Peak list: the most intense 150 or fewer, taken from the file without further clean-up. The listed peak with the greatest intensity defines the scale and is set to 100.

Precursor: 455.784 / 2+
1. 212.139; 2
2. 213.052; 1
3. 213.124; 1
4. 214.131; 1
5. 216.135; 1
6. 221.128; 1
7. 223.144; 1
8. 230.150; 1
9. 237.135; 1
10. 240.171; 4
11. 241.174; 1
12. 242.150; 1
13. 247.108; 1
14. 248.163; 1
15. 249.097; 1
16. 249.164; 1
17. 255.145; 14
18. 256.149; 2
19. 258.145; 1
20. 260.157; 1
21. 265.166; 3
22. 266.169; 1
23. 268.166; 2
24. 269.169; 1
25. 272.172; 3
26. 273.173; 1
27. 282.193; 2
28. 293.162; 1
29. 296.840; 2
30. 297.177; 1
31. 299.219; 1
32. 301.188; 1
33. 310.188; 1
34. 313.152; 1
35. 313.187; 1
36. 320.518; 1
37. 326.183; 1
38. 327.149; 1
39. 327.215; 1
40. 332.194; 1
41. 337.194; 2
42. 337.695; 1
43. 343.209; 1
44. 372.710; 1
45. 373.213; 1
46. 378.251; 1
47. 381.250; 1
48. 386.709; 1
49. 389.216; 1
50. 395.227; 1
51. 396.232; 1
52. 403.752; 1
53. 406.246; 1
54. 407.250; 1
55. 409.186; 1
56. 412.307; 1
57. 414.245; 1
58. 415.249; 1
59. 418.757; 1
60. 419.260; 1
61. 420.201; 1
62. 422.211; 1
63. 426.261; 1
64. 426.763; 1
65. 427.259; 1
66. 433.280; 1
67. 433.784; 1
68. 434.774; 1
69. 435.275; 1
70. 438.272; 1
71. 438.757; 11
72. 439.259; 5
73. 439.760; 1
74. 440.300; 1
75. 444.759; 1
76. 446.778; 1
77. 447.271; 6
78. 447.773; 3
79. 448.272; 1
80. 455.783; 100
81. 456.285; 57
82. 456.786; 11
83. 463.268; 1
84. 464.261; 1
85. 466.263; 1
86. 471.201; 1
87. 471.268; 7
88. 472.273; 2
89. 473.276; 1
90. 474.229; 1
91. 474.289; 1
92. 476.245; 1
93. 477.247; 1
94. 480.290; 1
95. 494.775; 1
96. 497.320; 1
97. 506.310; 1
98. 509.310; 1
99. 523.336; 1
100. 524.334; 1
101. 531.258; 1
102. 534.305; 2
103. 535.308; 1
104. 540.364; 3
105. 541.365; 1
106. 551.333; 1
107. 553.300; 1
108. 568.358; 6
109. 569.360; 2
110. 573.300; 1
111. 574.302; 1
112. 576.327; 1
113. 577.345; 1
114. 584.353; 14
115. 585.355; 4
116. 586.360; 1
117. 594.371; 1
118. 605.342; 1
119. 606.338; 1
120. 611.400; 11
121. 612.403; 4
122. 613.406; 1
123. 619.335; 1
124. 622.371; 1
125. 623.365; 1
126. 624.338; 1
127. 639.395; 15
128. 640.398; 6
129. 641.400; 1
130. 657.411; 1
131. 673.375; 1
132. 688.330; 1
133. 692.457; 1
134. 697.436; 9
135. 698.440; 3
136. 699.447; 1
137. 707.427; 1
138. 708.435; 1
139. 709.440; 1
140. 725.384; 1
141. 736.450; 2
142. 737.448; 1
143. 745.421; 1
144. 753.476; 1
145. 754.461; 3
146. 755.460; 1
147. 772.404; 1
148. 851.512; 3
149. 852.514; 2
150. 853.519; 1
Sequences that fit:
1. [Carbamidomethyl]-RILGAAPR	0.90
Modifications: carbamidomethylation on the N-terminus | Cleavages seen: 7 of 7 | Organism: Galleria mellonella | Precursor neutral mass: 909.553 Da | Residues the ladder does not order: none
Annotation: [(272.172, "y2"), (343.209, "y3"), (414.245, "y4"), (471.268, "y5"), (584.353, "y6"), (697.436, "y7"), (214.131, "b1"), (327.215, "b2"), (440.300, "b3"), (497.320, "b4"), (568.358, "b5"), (639.395, "b6"), (736.450, "b7"), (255.145, "y2-NH3"), (326.183, "y3-NH3"), (310.188, "b2-NH3"), (480.290, "b4-NH3"), (551.333, "b5-NH3"), (622.371, "b6-NH3"), (299.219, "a2"), (412.307, "a3"), (540.364, "a5"), (611.400, "a6"), (446.778, "prec-H2O²⁺"), (447.271, "prec-NH3²⁺"), (455.783, "prec²⁺"), (242.150, "LGA internal"), (313.187, "LGAA internal"), (256.149, "y2-NH3+i"), (273.173, "y2+i"), (415.249, "y4+i"), (447.773, "prec-NH3²⁺+i"), (448.272, "prec-NH3²⁺+2i"), (456.285, "prec²⁺+i"), (456.786, "prec²⁺+2i"), (472.273, "y5+i"), (473.276, "y5+2i"), (541.365, "a5+i"), (569.360, "b5+i"), (585.355, "y6+i"), (586.360, "y6+2i"), (612.403, "a6+i"), (613.406, "a6+2i"), (640.398, "b6+i"), (641.400, "b6+2i"), (698.440, "y7+i"), (699.447, "y7+2i"), (737.448, "b7+i")]

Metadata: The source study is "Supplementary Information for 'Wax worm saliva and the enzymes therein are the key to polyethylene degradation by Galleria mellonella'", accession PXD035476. Sample origin: Galleria mellonella. Saliva diluted in Tris-Cl/NaCl/DTT/glycerol buffer; tryptic peptides separated on Easy-nLC 1000 with PepMap C18 (15 cm), 60 min gradient; Q Exactive HF, data-dependent top-15 HCD, positive mode; Sequest/Proteome Discoverer search. The digesting enzyme was trypsin. Measured on Q Exactive HF.